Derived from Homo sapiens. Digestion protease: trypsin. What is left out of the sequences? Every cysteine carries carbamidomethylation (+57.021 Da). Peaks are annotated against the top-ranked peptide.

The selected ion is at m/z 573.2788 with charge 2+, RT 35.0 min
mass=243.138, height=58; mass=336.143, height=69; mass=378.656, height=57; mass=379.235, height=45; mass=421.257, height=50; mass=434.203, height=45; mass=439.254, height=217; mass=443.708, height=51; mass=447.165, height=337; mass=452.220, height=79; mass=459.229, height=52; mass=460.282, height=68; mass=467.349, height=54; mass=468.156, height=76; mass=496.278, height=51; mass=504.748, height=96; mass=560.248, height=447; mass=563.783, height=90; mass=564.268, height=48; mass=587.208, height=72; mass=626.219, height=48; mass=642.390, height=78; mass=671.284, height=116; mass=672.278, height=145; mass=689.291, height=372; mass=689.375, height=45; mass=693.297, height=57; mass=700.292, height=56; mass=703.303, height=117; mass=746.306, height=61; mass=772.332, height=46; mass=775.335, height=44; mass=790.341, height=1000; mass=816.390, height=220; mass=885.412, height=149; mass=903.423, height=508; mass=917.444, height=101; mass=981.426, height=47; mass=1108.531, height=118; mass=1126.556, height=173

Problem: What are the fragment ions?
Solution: 447.165 y3 | 560.248 y4 | 689.291 y5 | 790.341 y6 | 903.423 y7 | 452.220 y7^2 | 243.138 b2 | 671.284 y5-H2O | 336.143 y5-H2O^2 | 772.332 y6-H2O | 885.412 y7-H2O | 443.708 y7-NH3^2 | 439.254 b4-H2O | 981.426 b8-H2O | 564.268 parent-H2O^2

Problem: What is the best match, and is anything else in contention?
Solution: ELLTELY[Phospho]GK
Match probability: 99%